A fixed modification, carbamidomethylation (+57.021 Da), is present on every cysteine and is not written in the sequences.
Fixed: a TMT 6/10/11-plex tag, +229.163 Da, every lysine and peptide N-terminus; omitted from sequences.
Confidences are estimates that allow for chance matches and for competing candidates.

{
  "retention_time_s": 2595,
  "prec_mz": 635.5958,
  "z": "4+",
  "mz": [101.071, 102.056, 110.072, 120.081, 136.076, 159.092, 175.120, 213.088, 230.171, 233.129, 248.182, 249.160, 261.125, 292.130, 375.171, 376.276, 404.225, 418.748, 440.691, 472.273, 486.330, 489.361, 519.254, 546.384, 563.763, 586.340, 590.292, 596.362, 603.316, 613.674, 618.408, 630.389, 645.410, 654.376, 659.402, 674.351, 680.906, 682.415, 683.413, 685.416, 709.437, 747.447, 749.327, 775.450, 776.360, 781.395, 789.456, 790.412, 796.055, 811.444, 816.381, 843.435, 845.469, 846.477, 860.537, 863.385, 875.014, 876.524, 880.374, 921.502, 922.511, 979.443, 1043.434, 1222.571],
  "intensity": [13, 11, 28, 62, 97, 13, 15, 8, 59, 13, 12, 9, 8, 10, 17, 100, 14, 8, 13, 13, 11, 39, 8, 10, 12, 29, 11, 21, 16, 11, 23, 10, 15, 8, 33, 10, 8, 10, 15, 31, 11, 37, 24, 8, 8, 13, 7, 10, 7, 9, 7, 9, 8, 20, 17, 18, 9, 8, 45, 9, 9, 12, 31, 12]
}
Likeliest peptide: AIGDVFQKPYVSGEADAASR 0.99
Modified residues: only the fixed ones | Elemental formula: C107[13C]8H181N27[15N]2O35 | Matched intensity: 36% | Bond coverage: 11 of 19 | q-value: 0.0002 | Measured neutral mass: 2538.354 Da
Annotation:
* 136.076 = Y immonium
* 120.081 = F immonium
* 230.171 = whole tag
* 659.402 = b8++
* 685.416 = b5
* 586.340 = b4
* 863.385 = y9
* 175.120 = y1
* 404.225 = y4
* 101.071 = Q immonium
* 1222.571 = y12
* 102.056 = E immonium
* 590.292 = y6
* 790.412 = y13++
* 519.254 = y5
* 776.360 = y8
* 789.456 = b10++

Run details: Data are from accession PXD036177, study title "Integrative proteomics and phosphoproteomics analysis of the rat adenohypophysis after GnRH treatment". The sample is from Rattus norvegicus. Recorded for this sample: material: adenohypophysis; multiplexed conditions: negative control and GnRH (gonadorelin) treated. Digestion: trypsin. Instrument used: Q Exactive HF. Fragmentation used: HCD.